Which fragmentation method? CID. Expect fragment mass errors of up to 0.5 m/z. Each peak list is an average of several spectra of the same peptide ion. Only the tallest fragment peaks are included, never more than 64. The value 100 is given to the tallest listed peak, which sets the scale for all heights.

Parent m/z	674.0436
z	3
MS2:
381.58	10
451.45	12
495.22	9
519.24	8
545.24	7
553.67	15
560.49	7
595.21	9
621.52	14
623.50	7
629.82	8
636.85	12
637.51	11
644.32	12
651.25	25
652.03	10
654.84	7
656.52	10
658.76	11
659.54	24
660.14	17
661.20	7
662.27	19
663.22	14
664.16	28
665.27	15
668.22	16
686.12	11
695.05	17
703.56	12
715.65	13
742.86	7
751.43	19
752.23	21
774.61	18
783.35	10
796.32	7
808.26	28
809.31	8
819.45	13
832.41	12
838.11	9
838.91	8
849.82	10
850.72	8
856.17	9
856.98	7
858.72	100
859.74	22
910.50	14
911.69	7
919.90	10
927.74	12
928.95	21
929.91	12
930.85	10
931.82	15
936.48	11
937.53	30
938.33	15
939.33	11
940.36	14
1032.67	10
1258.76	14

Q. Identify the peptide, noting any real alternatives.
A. (itraq8)-TSLRPETVEALIC(cam)AR (confident, 99%)

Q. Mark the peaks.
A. {"b6++": 495.22, "y4": 519.24, "b8++": 595.21, "b9++": 659.54, "precursor-H2O+++": 668.22, "b10++": 695.05, "y6": 703.56, "b11-H2O++": 742.86, "y14++ or b12++": 808.26, "y7": 832.41, "y8": 931.82, "y9": 1032.67, "y11": 1258.76}

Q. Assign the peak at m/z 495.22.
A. You are looking at b6++ at m/z 495.22, which corresponds to the first 6 residues (TSLRPE), charge 2+.

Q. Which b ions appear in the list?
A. b6, b8, b9 and b10.

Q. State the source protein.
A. Zinc finger BED domain-containing protein DAYSLEEPER (HAT, Q9M2N5), residues 657 to 671.

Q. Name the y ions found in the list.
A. y4, y6, y7, y8, y9 and y11.